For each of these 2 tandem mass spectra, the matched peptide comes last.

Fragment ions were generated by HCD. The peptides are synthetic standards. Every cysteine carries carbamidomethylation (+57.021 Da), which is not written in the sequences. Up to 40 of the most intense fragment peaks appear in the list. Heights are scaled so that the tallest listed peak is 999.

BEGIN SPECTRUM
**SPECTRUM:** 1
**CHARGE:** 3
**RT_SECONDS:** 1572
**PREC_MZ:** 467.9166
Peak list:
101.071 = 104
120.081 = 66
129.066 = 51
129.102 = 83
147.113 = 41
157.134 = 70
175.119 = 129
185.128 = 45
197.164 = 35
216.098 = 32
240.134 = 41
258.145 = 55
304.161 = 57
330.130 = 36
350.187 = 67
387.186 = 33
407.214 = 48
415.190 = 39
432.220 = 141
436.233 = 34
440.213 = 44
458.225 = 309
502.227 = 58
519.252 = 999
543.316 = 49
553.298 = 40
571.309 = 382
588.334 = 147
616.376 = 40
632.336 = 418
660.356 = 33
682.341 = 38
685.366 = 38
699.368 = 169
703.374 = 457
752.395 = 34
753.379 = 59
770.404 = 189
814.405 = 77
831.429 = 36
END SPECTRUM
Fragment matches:
mz,ion
175.119,y1 +R
304.161,y2 +E
432.220,y3 +Q
519.252,y4 +S
632.336,y5 +L
703.374,y6 +A
831.429,y7 +Q
258.145,b2 +KE
387.186,b3 +E
458.225,b4 +A
571.309,b5 +L
699.368,b6 +Q
350.187,b6++
770.404,b7 +A
415.190,y3-NH3
502.227,y4-NH3
685.366,y6-H2O
814.405,y7-NH3
407.214,y7-H2O++
240.134,b2-H2O
440.213,b4-H2O
553.298,b5-H2O
682.341,b6-NH3
752.395,b7-H2O
753.379,b7-NH3
543.316,a5
157.134,int. AL-CO
185.128,int. AL
216.098,int. SQ
330.130,int. EEA
101.071,imm Q
Best candidate: KEEALQALSQER
How sure: 99%
Alternatives: n/a
Monoisotopic mass: 1400.7260 Da
Error: +1.4 ppm
Bonds covered: 10 of 11
Precursor neutral mass: 1400.728 Da

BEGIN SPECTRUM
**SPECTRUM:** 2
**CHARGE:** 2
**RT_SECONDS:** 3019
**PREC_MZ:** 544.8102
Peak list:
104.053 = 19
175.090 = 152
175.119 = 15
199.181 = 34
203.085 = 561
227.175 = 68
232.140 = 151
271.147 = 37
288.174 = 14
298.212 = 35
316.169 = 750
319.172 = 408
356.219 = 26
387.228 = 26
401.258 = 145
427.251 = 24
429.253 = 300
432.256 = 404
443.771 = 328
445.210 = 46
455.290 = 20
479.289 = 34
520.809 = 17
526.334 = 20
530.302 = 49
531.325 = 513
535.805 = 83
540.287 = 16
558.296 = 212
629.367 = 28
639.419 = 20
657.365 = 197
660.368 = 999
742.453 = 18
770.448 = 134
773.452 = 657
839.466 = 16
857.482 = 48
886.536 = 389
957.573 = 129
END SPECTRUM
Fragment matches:
mz,ion
175.119,y1 +R
232.140,y2 +G
319.172,y3 +S
432.256,y4 +L
531.325,y5 +V
660.368,y6 +E
773.452,y7 +L
387.228,y7++
886.536,y8 +L
443.771,y8++
957.573,y9 +A
479.289,y9++
203.085,b2 +MA
316.169,b3 +L
429.253,b4 +L
558.296,b5 +E
657.365,b6 +V
770.448,b7 +L
857.482,b8 +S
540.287,b5-H2O
839.466,b8-H2O
175.090,a2
288.174,a3
401.258,a4
530.302,a5
629.367,a6
742.453,a7
535.805,precursor-H2O++
199.181,int. LL-CO
227.175,int. LL
298.212,int. ALL
356.219,int. LLE
455.290,int. LLEV
104.053,imm M
Best candidate: MALLEVLSGR
How sure: 99%
Alternatives: n/a
Monoisotopic mass: 1087.6060 Da
Error: -0.1 ppm
Bonds covered: 9 of 9
Precursor neutral mass: 1087.606 Da